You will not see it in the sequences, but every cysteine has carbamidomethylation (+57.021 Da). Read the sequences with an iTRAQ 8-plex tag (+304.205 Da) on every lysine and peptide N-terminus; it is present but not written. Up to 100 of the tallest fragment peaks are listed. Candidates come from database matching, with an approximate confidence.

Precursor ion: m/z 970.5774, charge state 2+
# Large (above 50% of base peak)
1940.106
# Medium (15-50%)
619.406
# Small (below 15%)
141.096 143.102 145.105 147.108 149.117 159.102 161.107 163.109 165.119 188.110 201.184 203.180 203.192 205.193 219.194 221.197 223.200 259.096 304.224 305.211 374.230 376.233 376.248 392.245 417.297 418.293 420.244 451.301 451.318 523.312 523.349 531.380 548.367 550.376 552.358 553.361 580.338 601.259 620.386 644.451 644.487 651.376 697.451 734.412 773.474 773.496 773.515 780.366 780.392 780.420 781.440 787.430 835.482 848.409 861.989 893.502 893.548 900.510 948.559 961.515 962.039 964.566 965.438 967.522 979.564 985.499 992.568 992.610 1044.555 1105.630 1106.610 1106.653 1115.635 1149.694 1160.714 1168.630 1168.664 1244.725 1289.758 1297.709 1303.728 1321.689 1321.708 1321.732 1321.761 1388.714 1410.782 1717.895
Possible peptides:
- AFGAELVLTDPAK (0.98)
Modifications: only the fixed ones; Elemental formula: C75[13C]14H146N20[15N]2O25; Theoretical neutral mass: 1939.1240 Da; Explained intensity: 23%; Backbone bonds with an ion: 10 of 12; Order not shown by the fragments: T9-D10, P11-A12
Fragment assignments: y1 +K 451.318, y3 +PA 619.406, y5 +TD 835.482, y6 +L 948.559, y8 +LV 1160.714, y9 +E 1289.758, b1 +A 376.248, b2 +F 523.312, b3 +G 580.338, b4 +A 651.376, b5 +E 780.420, b6 +L 893.502, b7 +V 992.568, b10 +LTD 1321.732, b10-H2O 1303.728, whole tag 305.211

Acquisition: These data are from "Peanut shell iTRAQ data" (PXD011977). The sample material stems from Arachis hypogaea. enzyme=trypsin. These spectra were measured on TripleTOF 5600.